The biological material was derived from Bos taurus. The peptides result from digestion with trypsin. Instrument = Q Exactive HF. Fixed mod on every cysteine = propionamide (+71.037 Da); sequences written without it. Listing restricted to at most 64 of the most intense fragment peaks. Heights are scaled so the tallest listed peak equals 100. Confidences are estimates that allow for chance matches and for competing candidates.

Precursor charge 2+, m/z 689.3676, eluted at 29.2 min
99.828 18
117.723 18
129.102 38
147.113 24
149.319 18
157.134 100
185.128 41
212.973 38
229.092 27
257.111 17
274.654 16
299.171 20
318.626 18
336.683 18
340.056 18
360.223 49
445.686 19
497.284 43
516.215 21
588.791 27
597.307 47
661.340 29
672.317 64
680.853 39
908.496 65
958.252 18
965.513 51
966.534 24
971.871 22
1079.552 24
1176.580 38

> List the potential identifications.
AINNGPNSLHGGVK
Certainty: near certain, 99%
Not ruled out: none

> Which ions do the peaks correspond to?
  147.113 y1
  360.223 y4
  497.284 y5
  908.496 y9
  965.513 y10
  1079.552 y11
  597.307 y12++
  185.128 b2
  299.171 b3
  129.102 y1-H2O
  1176.580 y12-NH3
  588.791 y12-NH3++
  157.134 a2
  680.853 prec-NH3++
  229.092 internal NN